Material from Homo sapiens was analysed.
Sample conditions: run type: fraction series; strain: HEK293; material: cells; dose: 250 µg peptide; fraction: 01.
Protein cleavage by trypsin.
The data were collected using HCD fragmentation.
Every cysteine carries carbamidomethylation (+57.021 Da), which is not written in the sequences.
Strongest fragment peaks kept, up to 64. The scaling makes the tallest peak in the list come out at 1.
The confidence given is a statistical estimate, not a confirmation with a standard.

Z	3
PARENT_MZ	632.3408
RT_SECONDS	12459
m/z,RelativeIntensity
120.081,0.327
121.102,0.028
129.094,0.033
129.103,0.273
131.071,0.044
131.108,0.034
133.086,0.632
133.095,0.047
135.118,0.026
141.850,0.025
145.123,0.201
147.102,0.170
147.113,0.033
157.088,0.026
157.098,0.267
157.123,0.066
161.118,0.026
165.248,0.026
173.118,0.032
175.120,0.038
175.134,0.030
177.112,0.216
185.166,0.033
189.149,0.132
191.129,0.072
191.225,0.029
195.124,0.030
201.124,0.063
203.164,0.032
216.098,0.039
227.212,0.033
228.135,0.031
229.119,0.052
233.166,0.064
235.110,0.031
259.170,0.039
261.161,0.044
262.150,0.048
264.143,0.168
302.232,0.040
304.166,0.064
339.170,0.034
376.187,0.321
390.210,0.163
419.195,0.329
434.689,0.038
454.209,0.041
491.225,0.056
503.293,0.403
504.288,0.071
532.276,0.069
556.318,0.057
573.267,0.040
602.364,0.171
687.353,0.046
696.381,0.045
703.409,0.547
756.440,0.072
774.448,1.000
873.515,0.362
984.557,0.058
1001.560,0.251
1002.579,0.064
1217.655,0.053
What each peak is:
mz,ion
175.120,y1 +R
262.150,y2 +S
390.210,y3 +Q
503.293,y4 +I
602.364,y5 +V
703.409,y6 +T
774.448,y7 +A
873.515,y8 +V
157.098,b1 +(+43.01)-L
304.166,b2 +F
419.195,b3 +D
532.276,b4 +I
756.440,y7-H2O
984.557,y9-NH3
556.318,y10-H2O 2+
129.103,a1
201.124,int(TV)
216.098,int(SQ)
228.135,int(QV)
229.119,int(DI)
233.166,int(IF-CO)
235.110,int(FS)
261.161,int(IF)
376.187,int(FDI)
491.225,int(FSQQ)
120.081,imm. F
Proposed sequence: (+43.01)-LFDIFSQQVATVIQSR
Certainty: almost certain
Other candidates: -
PTMs: carbamylation on the N-terminus; Theoretical neutral mass: 1893.9949 Da; Error: +3.0 ppm; Intensity explained: 62%; Bond coverage: 12 of 15; Protein match: Vacuolar protein sorting-associated protein 35 (VPS35, Q96QK1); Residues: 324-339; Protein's organism: Homo sapiens; Precursor neutral mass: 1894.001 Da; Residues the ladder does not order: F5-Q8